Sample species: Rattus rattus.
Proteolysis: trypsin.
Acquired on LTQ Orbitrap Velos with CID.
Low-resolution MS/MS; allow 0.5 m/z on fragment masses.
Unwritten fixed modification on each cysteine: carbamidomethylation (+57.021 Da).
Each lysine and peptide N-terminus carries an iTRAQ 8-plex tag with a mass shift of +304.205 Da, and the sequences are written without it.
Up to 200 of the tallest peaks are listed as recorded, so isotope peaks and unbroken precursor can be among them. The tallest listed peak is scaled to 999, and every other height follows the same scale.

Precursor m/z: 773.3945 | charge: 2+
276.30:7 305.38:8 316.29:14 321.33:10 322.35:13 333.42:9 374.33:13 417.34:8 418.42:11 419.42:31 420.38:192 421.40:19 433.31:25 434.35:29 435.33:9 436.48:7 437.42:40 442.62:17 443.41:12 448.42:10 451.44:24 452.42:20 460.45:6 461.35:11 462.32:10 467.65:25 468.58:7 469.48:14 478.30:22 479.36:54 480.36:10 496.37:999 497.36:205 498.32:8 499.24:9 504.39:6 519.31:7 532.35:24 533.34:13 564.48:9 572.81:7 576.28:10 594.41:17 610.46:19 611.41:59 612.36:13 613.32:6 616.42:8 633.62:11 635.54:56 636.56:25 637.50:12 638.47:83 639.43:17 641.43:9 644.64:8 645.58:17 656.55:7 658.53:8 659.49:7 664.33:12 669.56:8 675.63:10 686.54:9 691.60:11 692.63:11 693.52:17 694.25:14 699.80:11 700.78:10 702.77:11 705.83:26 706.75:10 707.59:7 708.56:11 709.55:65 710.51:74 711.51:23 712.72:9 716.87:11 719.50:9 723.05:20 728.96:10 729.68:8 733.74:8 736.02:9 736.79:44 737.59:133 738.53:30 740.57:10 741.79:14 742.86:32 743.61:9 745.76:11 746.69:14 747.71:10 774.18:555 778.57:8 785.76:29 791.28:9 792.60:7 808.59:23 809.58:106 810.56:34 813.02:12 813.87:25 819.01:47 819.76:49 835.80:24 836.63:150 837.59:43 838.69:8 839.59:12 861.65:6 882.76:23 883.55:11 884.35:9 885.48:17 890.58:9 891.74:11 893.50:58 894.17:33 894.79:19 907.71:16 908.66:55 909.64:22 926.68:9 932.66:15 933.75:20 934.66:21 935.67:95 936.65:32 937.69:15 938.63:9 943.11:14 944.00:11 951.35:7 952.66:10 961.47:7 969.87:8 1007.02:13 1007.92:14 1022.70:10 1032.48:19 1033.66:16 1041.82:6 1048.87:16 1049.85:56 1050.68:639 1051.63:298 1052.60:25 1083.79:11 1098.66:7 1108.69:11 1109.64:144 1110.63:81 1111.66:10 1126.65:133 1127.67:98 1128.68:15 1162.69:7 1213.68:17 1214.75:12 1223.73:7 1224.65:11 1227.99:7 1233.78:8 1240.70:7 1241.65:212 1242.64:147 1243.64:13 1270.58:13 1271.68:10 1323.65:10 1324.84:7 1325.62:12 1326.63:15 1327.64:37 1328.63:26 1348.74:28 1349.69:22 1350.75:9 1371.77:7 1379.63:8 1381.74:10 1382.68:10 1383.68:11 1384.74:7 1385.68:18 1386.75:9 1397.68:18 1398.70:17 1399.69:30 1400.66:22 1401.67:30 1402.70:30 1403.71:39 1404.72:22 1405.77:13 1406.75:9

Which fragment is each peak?
496.37 [y4], 611.41 [y5], 710.51 [y6], 809.58 [y7], 908.66 [y8], 1126.65 [y9], 420.38 [b1], 638.47 [b2], 737.59 [b3], 836.63 [b4], 935.67 [b5], 1050.68 [b6], 478.30 [y4-18], 479.36 [y4-17], 1109.64 [y9-17], 709.55 [a3], 808.59 [a4], 421.40 [b1 13C], 480.36 [y4-17 13C], 497.36 [y4 13C], 612.36 [y5 13C], 639.43 [b2 13C], 711.51 [y6 13C], 738.53 [b3 13C], 810.56 [y7 13C], 837.59 [b4 13C], 909.64 [y8 13C], 936.65 [b5 13C], 1051.63 [b6 13C], 1110.63 [y9-17 13C], 1127.67 [y9 13C]

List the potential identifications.
- DW[Dioxidation]VVVDYGTR (high, 90%)